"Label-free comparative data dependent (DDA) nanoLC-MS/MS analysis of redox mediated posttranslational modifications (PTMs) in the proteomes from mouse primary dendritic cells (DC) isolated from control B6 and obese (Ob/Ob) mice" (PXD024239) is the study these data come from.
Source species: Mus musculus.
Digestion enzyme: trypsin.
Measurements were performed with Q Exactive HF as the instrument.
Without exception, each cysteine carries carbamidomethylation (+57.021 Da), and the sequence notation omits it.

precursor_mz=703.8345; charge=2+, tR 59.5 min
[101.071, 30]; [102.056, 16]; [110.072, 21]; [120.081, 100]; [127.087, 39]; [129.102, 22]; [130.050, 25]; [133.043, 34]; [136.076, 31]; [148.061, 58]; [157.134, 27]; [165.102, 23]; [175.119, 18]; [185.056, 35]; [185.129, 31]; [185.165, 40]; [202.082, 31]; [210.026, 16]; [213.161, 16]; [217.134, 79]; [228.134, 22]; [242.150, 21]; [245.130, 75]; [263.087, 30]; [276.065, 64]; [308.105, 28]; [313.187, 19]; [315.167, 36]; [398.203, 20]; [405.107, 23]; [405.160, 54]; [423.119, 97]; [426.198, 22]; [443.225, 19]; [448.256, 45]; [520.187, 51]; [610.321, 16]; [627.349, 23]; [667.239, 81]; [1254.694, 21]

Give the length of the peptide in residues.
12 residues.

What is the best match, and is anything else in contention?
* ALQSNILPFCDE, probability 99%

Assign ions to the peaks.
148.061 → y1 +E
263.087 → y2 +D
423.119 → y3 +C
667.239 → y5 +PF
185.129 → b2 +AL
313.187 → b3 +Q
627.349 → b6 +SNI
130.050 → y1-H2O
405.107 → y3-H2O
610.321 → b6-NH3
157.134 → a2
315.167 → int(SNI)
405.160 → int(PFC)
443.225 → int(LQSN)
520.187 → int(PFCD)
101.071 → immonium Q
102.056 → immonium E
120.081 → immonium F
133.043 → immonium C(cam)

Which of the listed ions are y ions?
y1, y2, y3 and y5.

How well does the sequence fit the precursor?
The error is -0.2 ppm, given a calculated m/z of 703.8347.